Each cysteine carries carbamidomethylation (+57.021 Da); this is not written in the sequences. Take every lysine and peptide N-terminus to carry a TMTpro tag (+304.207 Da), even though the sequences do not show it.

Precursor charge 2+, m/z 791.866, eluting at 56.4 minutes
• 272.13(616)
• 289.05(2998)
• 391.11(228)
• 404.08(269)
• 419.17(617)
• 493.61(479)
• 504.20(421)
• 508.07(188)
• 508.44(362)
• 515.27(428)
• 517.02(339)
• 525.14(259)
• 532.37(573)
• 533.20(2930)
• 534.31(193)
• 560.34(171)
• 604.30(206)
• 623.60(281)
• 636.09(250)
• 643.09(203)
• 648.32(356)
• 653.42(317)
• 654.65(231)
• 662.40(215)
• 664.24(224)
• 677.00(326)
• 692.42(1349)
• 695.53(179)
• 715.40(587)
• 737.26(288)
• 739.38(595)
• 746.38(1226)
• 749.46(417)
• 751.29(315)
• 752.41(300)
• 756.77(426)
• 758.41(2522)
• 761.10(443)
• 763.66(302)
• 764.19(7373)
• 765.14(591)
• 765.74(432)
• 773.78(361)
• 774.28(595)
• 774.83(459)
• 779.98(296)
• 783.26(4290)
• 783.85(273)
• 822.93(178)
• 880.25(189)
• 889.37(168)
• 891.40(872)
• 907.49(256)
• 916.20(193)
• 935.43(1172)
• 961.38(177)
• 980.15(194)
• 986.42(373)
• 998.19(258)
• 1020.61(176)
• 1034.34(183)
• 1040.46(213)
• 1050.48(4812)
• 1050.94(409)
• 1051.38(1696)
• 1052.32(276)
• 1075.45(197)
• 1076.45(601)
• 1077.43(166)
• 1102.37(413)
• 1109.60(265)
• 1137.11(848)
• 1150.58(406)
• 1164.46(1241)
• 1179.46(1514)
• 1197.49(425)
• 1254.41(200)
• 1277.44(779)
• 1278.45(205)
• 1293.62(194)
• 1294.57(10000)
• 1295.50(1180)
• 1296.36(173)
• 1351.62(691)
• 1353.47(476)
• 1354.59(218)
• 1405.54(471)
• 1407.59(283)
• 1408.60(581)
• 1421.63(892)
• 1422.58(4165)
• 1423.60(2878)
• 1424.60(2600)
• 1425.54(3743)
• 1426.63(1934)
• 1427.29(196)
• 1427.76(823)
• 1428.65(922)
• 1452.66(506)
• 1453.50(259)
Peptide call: NLCGWDEDNR
Match confidence: confident
Modified residues: only the fixed ones; Theoretical neutral mass: 1581.7166 Da; Intensity explained: 44%; Bond coverage: 9 of 9; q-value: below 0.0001; Source protein: SH3 domain-containing protein (KY5_2429, A0A291Q7J2); Taxon: Streptomyces formicae; Stretches of unproven order: none
Annotation: 272.13 y2-NH3; 289.05 y2; 404.08 y3; 419.17 b1; 532.37 b2; 533.20 y4; 534.31 y4 M+1; 648.32 y5; 692.42 b3; 749.46 b4; 783.26 prec-H2O++; 891.40 y7; 907.49 a5; 935.43 b5; 1050.48 b6; 1051.38 y8; 1052.32 y8 M+1; 1164.46 y9; 1179.46 b7; 1277.44 b8-NH3; 1278.45 b8-NH3 M+1; 1294.57 b8; 1295.50 b8 M+1; 1408.60 b9

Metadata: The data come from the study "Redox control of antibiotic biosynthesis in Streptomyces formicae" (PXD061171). organism=Streptomyces formicae. Sample details: material: whole-cell biomass; medium: SFM agar; time: 5 days growth. Peptides were produced with trypsin as the protease. Acquisition details: instrument Orbitrap Eclipse, fragmentation CID. Fragment masses are of low resolution, good to about 0.5 m/z.